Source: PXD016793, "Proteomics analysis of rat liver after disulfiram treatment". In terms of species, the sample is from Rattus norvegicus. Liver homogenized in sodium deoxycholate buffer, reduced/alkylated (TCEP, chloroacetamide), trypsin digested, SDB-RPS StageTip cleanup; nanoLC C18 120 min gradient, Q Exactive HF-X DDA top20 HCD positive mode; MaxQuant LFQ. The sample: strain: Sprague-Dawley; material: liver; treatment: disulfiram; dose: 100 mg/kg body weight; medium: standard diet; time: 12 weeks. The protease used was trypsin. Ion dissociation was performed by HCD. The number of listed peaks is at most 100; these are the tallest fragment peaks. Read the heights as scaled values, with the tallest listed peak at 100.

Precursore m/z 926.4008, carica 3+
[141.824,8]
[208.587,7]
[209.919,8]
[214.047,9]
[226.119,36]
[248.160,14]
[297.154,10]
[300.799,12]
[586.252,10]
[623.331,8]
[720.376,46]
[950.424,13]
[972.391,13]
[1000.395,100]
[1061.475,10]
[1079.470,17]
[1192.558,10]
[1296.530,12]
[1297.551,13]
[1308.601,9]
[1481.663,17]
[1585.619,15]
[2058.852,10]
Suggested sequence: [Gln->pyro-Glu]-QDASERGDSAPQASSDLEDDPHTHTK
Assignment confidence: strong
Modifications: cyclisation to pyroglutamate on the N-terminus | Monoisotopic mass: 2776.1808 Da | Mass error: -0.1 ppm | Protein: 2-oxo-4-hydroxy-4-carboxy-5-ureidoimidazoline decarboxylase (Urad, M0RCU5) | Precursor neutral mass: 2776.181 Da | Residues the ladder does not order: Q1-A10, P11-A13, S14-D16, H22-H24, T25-K26
Ion assignments: 226.12: int PQ; 248.16: y2; 297.15: int APQ; 623.33: y5; 720.38: y6; 950.42: y8; 1000.40: b10; 1061.48: y9-H2O; 1079.47: y9; 1192.56: y10; 1296.53: b13; 1481.66: y13; 1585.62: b16